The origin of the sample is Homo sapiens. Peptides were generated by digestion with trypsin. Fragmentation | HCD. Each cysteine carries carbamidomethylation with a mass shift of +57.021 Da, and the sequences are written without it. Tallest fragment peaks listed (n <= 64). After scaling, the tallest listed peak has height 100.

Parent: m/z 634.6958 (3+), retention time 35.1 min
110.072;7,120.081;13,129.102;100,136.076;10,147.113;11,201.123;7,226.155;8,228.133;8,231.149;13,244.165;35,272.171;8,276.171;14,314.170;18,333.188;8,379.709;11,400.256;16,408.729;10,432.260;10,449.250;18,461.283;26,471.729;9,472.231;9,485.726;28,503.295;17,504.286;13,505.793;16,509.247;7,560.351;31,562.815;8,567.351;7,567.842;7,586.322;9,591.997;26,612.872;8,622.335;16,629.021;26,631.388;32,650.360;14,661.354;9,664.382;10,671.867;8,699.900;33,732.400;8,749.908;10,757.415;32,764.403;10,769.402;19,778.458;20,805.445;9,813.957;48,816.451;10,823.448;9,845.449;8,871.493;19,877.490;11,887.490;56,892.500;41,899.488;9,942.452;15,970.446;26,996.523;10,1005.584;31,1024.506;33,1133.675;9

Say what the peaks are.
147.113 [y1+ +K] | 461.283 [y4+ +ASR] | 560.351 [y5+ +V] | 631.388 [y6+ +A] | 778.458 [y7+ +F] | 892.500 [y8+ +N] | 1005.584 [y9+ +L] | 503.295 [y9++] | 1133.675 [y10+ +K] | 664.382 [y12++ +GH] | 699.900 [y13++ +A] | 757.415 [y14++ +D] | 813.957 [y15++ +L] | 887.490 [y16++ +F] | 591.997 [y16+++] | 276.171 [b2+ +KF] | 504.286 [b4+ +LD] | 769.402 [b7+ +AGH] | 449.250 [b8++ +K] | 505.793 [b9++ +L] | 562.815 [b10++ +N] | 671.867 [b12++ +FA] | 129.102 [y1-H2O+] | 805.445 [y15-NH3++] | 629.021 [prec-NH3+++] | 228.133 [int LN] | 110.072 [Imm-H] | 120.081 [Imm-F]

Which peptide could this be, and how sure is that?
KFLDAGHKLNFAVASRK (high, 99%)